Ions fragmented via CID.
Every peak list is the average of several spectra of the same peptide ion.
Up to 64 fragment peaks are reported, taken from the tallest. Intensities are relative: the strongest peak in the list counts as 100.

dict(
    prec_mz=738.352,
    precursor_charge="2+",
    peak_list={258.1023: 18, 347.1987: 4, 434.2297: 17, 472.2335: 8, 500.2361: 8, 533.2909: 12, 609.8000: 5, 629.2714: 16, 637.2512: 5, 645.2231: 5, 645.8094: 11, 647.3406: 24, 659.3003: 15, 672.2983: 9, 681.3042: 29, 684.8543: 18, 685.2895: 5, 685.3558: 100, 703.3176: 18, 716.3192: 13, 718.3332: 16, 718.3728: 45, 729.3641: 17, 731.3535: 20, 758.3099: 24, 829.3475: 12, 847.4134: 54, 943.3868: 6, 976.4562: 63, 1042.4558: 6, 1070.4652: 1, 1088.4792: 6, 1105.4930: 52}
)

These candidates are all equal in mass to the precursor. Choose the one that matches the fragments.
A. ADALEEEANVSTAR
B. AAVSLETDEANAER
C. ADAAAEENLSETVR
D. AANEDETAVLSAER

ADALEEEANVSTAR, labeled A.

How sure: 0.99
Peak labels:
976.4562 → y9
847.4134 → y8
1105.4930 → y10
718.3728 → y7
647.3406 → y6
758.3099 → b7
258.1023 → b3
434.2297 → y4
629.2714 → b6
533.2909 → y5
829.3475 → b8
943.3868 → b9
1042.4558 → b10
1088.4792 → y10-17
609.8000 → y11(2+)
347.1987 → y3